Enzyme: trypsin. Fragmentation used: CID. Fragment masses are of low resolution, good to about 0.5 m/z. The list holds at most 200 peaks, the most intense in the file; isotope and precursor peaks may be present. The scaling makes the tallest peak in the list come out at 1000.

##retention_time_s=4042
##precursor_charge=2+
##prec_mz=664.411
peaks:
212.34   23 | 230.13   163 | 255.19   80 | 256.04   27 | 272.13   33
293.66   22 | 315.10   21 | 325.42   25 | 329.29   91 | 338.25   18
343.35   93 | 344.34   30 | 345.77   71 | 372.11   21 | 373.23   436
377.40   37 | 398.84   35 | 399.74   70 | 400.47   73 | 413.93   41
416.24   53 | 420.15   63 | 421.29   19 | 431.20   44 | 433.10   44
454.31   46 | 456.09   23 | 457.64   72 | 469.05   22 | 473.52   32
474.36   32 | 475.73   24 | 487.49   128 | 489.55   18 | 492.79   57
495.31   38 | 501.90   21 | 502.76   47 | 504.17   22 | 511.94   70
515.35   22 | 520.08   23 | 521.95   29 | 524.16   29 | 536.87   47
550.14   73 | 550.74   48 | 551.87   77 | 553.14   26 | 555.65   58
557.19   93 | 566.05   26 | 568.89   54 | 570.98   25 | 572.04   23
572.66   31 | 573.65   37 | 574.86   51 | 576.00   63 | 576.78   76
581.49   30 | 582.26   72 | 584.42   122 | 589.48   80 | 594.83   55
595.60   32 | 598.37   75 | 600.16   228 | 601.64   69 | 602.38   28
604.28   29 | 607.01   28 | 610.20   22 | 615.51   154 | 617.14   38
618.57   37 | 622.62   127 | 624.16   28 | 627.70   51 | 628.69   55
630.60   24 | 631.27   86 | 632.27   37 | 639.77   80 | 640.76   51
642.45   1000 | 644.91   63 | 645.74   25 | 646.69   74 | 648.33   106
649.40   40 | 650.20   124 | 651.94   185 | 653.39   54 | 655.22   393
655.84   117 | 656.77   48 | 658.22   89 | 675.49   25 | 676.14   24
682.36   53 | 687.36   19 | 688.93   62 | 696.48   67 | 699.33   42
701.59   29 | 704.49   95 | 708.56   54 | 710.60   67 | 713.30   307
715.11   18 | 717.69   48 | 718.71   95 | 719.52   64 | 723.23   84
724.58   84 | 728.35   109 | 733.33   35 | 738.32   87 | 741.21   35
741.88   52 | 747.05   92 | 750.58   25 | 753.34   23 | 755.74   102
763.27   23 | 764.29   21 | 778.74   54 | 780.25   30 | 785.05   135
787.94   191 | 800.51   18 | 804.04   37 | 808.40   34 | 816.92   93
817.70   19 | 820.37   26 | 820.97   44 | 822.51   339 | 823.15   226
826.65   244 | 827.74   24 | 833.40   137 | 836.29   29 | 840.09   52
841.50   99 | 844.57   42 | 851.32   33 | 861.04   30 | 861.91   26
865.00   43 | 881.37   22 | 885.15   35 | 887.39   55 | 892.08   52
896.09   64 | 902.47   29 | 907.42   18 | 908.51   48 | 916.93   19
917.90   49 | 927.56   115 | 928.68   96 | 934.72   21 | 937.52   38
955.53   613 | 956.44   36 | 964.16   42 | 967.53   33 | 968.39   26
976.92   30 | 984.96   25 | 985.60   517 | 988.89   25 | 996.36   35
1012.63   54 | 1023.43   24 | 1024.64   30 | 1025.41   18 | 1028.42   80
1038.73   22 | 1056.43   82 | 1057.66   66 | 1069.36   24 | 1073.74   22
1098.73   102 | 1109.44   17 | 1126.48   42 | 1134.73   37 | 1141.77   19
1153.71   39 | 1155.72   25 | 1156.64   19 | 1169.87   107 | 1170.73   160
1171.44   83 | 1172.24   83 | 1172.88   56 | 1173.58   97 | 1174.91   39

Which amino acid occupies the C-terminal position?
The residue is arginine (R).

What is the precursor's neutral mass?
1326.807 Da, i.e. (m/z − 1.00728) × 2.

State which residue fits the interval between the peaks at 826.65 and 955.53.
Gap 128.88: glutamate (E), residue mass 129.04.

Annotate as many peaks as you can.
  272.13 y2 +PR
  373.23 y3 +T
  615.51 y5 +LE
  728.35 y6 +L
  841.50 y7 +I
  985.60 y9 +GS
  343.35 b1 +[+229.1629]-I
  487.49 b3 +GS
  600.16 b4 +I
  713.30 b5 +L
  826.65 b6 +L
  955.53 b7 +E
  1153.71 b9 +TP
  255.19 y2-17
  655.22 precursor-18^2+
  827.74 b6 M+1
  956.44 b7 M+1

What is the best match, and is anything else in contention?
[+229.1629]-IGSILLETPR
Estimated probability: 99%

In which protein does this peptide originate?
ATP-dependent RNA helicase DHX58 (Dhx58, Q99J87, Mus musculus), residues 635 to 644.